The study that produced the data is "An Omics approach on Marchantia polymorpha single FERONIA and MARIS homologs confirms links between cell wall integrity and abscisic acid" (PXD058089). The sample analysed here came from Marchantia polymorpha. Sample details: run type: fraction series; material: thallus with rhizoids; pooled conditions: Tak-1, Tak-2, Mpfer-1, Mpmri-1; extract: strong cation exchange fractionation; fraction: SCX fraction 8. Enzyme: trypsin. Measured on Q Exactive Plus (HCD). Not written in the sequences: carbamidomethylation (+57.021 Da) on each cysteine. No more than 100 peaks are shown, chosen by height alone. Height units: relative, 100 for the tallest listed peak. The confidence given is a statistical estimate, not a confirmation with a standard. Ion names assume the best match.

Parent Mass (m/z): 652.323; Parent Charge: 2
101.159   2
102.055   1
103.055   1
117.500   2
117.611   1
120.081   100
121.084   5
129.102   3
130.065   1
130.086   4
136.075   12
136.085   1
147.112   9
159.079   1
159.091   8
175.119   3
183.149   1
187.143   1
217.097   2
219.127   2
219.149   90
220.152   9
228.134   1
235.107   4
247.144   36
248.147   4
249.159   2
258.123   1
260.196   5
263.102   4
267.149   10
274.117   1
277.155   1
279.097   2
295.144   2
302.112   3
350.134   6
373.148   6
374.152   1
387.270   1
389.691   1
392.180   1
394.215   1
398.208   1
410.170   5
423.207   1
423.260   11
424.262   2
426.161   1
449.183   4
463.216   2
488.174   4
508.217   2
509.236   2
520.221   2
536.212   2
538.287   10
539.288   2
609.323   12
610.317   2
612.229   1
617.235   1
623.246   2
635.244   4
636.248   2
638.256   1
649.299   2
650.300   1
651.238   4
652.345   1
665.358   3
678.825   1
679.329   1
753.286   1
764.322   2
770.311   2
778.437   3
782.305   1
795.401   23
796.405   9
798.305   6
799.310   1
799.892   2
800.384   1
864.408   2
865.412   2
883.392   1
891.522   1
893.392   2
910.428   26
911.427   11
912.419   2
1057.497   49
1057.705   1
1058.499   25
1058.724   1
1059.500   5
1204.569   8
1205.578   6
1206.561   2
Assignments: 147.112 (y1 +K) | 260.196 (y2 +I) | 423.260 (y3 +Y) | 538.287 (y4 +D) | 609.323 (y5 +A) | 795.401 (y6 +W) | 398.208 (y6(2+)) | 910.428 (y7 +D) | 1057.497 (y8 +F) | 1204.569 (y9 +F) | 247.144 (b2 +VF) | 394.215 (b3 +F) | 509.236 (b4 +D) | 129.102 (y1-18) | 130.086 (y1-17) | 389.691 (y6-17(2+)) | 219.149 (a2) | 235.107 (int. FD-28) | 249.159 (int. YI-28) | 258.123 (int. WA) | 263.102 (int. FD) | 267.149 (int. FF-28) | 274.117 (int. DW-28) | 277.155 (int. YI) | 279.097 (int. DY) | 295.144 (int. FF) | 302.112 (int. DW) | 350.134 (int. ADY) | 373.148 (int. DWA) | 392.180 (int. DYI) | 410.170 (int. FFD) | 449.183 (int. FDW) | 463.216 (int. ADYI) | 488.174 (int. DWAD) | 520.221 (int. FDWA) | 536.212 (int. WADY) | 120.081 (immonium F) | 136.075 (immonium Y) | 159.091 (immonium W) | 121.084 (immonium F isotope) | 220.152 (a2 isotope) | 248.147 (b2 isotope) | 374.152 (int. DWA isotope) | 424.262 (y3 isotope) | 539.288 (y4 isotope) | 796.405 (y6 isotope) | 911.427 (y7 isotope) | 1058.499 (y8 isotope) | 1059.500 (y8 2nd isotope) | 1205.578 (y9 isotope)
Best match: VFFDWADYIK (firm, 99%)
Formula: C66H86N12O16; Monoisotopic mass: 1302.6285 Da; Matched intensity: 86%; Cleavages seen: 9 of 9; Residues whose order the peaks leave open: none